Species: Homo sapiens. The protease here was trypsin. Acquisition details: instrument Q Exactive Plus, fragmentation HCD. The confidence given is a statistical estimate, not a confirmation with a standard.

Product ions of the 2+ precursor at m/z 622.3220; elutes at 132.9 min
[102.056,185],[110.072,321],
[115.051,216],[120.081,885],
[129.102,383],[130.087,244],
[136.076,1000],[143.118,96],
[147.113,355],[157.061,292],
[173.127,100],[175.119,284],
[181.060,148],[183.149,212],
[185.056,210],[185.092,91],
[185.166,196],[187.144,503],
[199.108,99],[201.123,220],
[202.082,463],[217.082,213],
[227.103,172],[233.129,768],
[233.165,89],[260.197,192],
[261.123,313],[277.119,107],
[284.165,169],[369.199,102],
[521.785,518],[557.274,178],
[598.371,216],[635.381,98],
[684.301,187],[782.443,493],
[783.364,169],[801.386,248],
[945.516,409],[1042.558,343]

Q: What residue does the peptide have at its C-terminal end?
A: Lysine, symbol K.

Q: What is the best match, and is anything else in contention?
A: SNPYFEFVLK
How sure: 0.99

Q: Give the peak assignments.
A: immonium E = 102.056 | immonium F = 120.081 | y1-H2O = 129.102 | y1-NH3 = 130.087 | immonium Y = 136.076 | y1 = 147.113 | b2-NH3 = 185.056 | b2 = 202.082 | internal PY-CO = 233.129 | y2 = 260.197 | internal PY = 261.123 | internal FE = 277.119 | y8++ = 521.785 | y5 = 635.381 | internal PYFEF = 684.301 | y6 = 782.443 | y7 = 945.516 | y8 = 1042.558

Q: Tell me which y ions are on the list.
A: y1, y2, y5, y6, y7 and y8.

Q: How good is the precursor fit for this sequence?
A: Calculated m/z: 622.3215; error: +0.8 ppm.

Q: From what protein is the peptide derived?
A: Nuclear pore complex protein Nup133 (NUP133, Q8WUM0), residues 1136 to 1145.

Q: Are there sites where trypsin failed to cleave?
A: No missed cleavages.